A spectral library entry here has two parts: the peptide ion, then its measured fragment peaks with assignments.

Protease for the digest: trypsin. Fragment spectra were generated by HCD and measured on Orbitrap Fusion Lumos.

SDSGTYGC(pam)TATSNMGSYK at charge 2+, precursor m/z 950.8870
154.306/5.3
160.139/5.1
168.950/5.5
178.262/94.0
196.955/6.0
203.066/10.9 (b2)
228.097/15.0 (internal-SGT-H2O)
237.123/11.9
246.108/9.8 (internal-SGT)
265.946/7.2
310.176/15.5 (y2)
322.397/7.5
373.151/10.1
397.205/7.1 (y3)
409.171/6.9 (internal-SGTY)
412.143/13.3
417.136/8.0
430.156/22.7 (b5-H2O)
448.167/12.0 (b5)
454.230/27.4 (y4)
532.471/8.0
575.206/8.1
585.269/15.0 (y5)
593.221/16.1 (b6-H2O)
650.241/12.4 (b7-H2O)
699.311/16.3 (y6)
786.342/39.0 (y7)
887.390/51.1 (y8)
958.428/44.6 (y9)
1059.475/42.7 (y10)
1158.599/8.4
1233.519/29.2 (y11)
1272.532/11.5 (y12-H2O)
1290.542/100.0 (y12)
1453.603/52.1 (y13)
1459.615/9.2
Posterior probability: 0.90

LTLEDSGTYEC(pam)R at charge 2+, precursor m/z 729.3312
129.102/4.3
142.123/5.5
147.112/3.1
152.107/3.8
169.133/4.6
175.119/6.4 (y1)
178.258/6.6
178.268/23.6
187.144/38.7 (a2)
197.128/23.0 (b2-H2O)
209.139/17.1
215.138/43.8 (b2)
237.134/11.9
243.133/16.3 (internal-LE)
310.212/26.3 (b3-H2O)
332.138/3.2 (y2-NH3)
344.180/5.3 (internal-TLE)
349.165/21.3 (y2)
358.160/8.3 (internal-LED)
366.192/4.3
457.264/3.1 (b4)
478.207/10.7 (y3)
547.713/3.8
572.291/3.6 (b5)
613.262/4.6 (y10-H2O(2+))
622.766/3.6
641.270/17.4 (y4)
742.317/13.8 (y5)
799.339/40.5 (y6)
886.371/56.7 (y7)
983.386/6.9 (y8-H2O)
1001.398/100.0 (y8)
1075.525/5.6
1112.428/14.2 (y9-H2O)
1130.440/86.6 (y9)
1222.593/28.6
1243.523/45.9 (y10)
1264.612/3.9
1321.660/3.4
1344.570/11.3 (y11)
Posterior probability: 0.90

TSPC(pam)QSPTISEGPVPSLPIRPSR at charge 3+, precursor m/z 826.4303
161.091/10.7 (a2)
178.260/15.4
178.270/13.7
189.086/6.1 (b2)
244.110/20.0 (internal-PC(pam)-CO)
272.105/26.6 (internal-PC(pam))
295.139/13.8
303.111/4.9 (internal-C(pam)Q)
359.202/4.7 (y3)
363.223/4.0 (y6(2+))
400.163/15.8 (internal-PC(pam)Q)
469.184/4.0
487.195/15.7 (internal-SPC(pam)Q)
511.807/17.1 (y9(2+))
638.379/20.3 (y12(2+))
708.413/4.4 (y6-NH3)
746.415/19.8 (y14(2+))
746.916/21.3 (y14(2+)+i)
752.391/3.9
758.064/7.9
758.396/12.6
763.737/57.2 (y21(3+))
764.071/98.7 (y21(3+)+i)
793.079/3.9
802.957/7.7 (y15(2+))
806.086/4.3
853.480/5.7 (y16(2+))
893.002/3.7 (y17-H2O(2+))
902.007/100.0 (y17(2+))
945.523/64.1 (y18(2+))
1000.546/7.6 (y19-H2O(2+))
1001.042/22.7 (y19-NH3(2+))
1005.582/7.0 (y9-NH3)
1009.551/36.2 (y19(2+))
1010.053/49.9 (y19(2+)+i)
1022.608/6.1 (y9)
1087.569/3.7 (y20-H2O(2+))
1096.575/30.3 (y20(2+))
1145.100/27.5 (y21(2+))
1145.602/43.2 (y21(2+)+i)
Posterior probability: 0.90

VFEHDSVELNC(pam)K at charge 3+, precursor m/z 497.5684
129.102/28.1 (y1-H2O)
130.086/25.3 (y1-NH3)
136.075/63.4
147.112/31.2 (y1)
175.119/35.2
178.258/36.3
178.268/100.0
213.123/34.4
219.149/32.7 (a2)
249.159/61.0
321.159/61.3 (y2)
370.141/26.0
393.693/26.6
403.707/22.6
432.220/19.8 (y7(2+))
435.201/50.6 (y3)
440.731/81.1
453.212/19.9
471.176/19.3
471.681/19.7
480.183/48.7
484.287/29.7
488.696/35.5
548.284/62.0 (y4)
558.261/49.3 (y9(2+))
589.318/19.7
635.320/22.5
670.312/31.2
677.329/75.2 (y5)
687.307/28.2 (y11-H2O(2+))
696.315/64.4 (y11(2+))
697.299/21.5 (b6-H2O)
715.303/42.0 (b6)
718.360/82.2
733.355/20.3
782.384/25.3
844.337/19.9
863.425/24.2 (y7)
896.432/19.6
978.451/32.5 (y8)
Posterior probability: 0.90